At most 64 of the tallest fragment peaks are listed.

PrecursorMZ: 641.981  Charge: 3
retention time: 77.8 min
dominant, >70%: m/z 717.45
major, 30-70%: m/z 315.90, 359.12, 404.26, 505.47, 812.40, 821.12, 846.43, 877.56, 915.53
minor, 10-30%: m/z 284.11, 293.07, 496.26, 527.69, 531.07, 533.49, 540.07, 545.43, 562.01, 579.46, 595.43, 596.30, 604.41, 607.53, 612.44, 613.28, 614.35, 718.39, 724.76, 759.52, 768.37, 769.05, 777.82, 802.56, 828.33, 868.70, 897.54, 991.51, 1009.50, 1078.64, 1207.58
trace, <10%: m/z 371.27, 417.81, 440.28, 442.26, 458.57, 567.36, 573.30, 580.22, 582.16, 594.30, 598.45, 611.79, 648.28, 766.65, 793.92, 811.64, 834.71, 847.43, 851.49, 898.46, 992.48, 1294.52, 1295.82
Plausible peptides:
1) GLLSSDQTLYESPETQR: high
Mods: none
Calculated mass: 1922.9222 Da
Share of listed intensity explained: 63%
Bond coverage: 11 of 16
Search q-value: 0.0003
Residues the ladder does not order: G1-L2, S5-D6, Q7-T8, P13-E14, Q16-R17
Matched peaks: 315.90 y(5)(2+) | 359.12 y(6)(2+) | 371.27 b(4) | 404.26 y(3) | 440.28 b(5)-H2O | 505.47 y(8)(2+) | 531.07 b(10)-H2O(2+) | 540.07 b(10)(2+) | 562.01 y(9)(2+) | 573.30 b(6) | 595.43 b(11)-H2O(2+) | 604.41 b(11)(2+) | 612.44 y(10)(2+) or y(5)-H2O | 717.45 y(6) | 718.39 y(6) isotope | 802.56 b(8) or b(15)-H2O(2+) | 811.64 b(15)(2+) | 821.12 y(14)(2+) | 846.43 y(7) | 847.43 y(7) isotope | 877.56 y(15)(2+) | 897.54 b(9)-H2O | 898.46 b(9)-H2O isotope | 915.53 b(9) | 991.51 y(8)-H2O | 992.48 y(8)-H2O isotope | 1009.50 y(8) | 1078.64 b(10) | 1207.58 b(11)

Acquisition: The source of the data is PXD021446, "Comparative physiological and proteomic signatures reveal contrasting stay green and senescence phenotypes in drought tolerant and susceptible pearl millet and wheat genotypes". The study's record names Triticum aestivum and [Pennisetum] glaucum subsp. monodii. Comparative physiological and proteomic study of drought stress responses in drought-tolerant and susceptible genotypes of pearl millet (843-22B, ICTP8203) and wheat (White Fife, TRI 5630). Roots, leaves and seeds were collected from well-watered control and drought-stressed plants with four biological replicates per condition to define stay-green and senescence proteome signatures. Conditions of this sample: extract: total protein, SDS-PAGE pre-fractionated, in-gel tryptic digest. The enzyme used for digestion was trypsin. Measured on LTQ Orbitrap Elite (CID). Fragment tolerance: 0.5 m/z.